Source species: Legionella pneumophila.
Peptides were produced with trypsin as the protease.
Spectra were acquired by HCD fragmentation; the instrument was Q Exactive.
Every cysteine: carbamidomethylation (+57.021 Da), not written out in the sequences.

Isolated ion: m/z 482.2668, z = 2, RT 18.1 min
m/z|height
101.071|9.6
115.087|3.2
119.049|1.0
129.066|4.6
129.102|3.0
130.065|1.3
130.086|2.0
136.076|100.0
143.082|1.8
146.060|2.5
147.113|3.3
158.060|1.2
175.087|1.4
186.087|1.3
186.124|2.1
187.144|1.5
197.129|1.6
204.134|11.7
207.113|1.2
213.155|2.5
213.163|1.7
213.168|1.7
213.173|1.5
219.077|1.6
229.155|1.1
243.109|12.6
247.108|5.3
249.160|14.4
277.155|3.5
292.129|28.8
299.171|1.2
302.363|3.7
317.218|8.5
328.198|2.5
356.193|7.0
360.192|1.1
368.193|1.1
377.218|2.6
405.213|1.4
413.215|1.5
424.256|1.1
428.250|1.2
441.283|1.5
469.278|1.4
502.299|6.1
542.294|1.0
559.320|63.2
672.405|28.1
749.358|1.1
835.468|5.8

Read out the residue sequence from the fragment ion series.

Given a precursor m/z of 482.2668 and a charge of 2+, the neutral mass equals 962.519 Da.

For the y series, read from the C-terminus and start from water plus a proton (19.018):
y1 147.113: +128.095 = K
y2 204.134: +57.021 = G
y3 317.218: +113.084 = L/I
y5 502.299: +185.081 = a gap consistent with A + N, or G + Q
y6 559.320: +57.021 = G
y7 672.405: +113.085 = L/I
y8 835.468: +163.063 = Y
From the last y ion to the whole peptide (MH+): 128.06 = a gap consistent with Q, or A + G

In the b series, reading runs from the N-terminus and begins at a proton (1.007):
b? 129.066: +128.059 = a gap consistent with Q, or A + G
b? 292.129: +163.063 = Y
b? 405.213: +113.084 = L/I

Sequence with mass gaps: {128.059}YLG{185.081}LGK. L stands for leucine or isoleucine, which have the same mass.

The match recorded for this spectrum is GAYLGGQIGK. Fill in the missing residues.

Gap 128.059 -> GA (128.059)
Gap 185.081 -> GQ (185.080)
Its calculated mass is 962.519 Da, and the precursor gives 962.519.

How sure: near certain
Annotated peaks:
y1 147.113
y2 204.134
y3 317.218
y5 502.299
y6 559.320
y7 672.405
y8 835.468
b2 129.066
b3 292.129
b4 405.213
y1-H2O 129.102
y1-NH3 130.086
y2-H2O 186.124
y4-NH3 428.250
y6-NH3 542.294
a2 101.071
a4 377.218
int. GQ 186.087
int. GGQ 243.109
int. YL-CO 249.160
int. YL 277.155
int. GQI 299.171
int. LGGQ 356.193
Imm-Y 136.076